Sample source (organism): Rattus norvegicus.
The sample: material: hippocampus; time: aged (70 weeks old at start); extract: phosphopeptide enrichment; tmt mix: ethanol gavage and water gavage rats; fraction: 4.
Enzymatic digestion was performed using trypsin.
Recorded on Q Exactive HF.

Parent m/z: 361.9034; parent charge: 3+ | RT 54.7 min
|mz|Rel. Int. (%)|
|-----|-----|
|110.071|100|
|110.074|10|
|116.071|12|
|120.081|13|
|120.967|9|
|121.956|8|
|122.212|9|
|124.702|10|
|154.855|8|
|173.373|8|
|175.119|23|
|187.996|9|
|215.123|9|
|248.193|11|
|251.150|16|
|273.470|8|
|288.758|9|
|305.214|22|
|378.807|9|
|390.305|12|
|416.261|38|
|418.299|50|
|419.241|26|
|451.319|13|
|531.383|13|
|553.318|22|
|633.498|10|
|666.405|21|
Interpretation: [+304.2071]-ILAGLHR
Conf.: probable, 85%
Could also be: none in contention
Matched intensity: 55%
Interpreted peaks:
110.071 immonium H
175.119 y1+
251.150 int LH
305.214 cleaved tag
390.305 a1+
418.299 b1+
531.383 b2+
553.318 y5+
666.405 y6+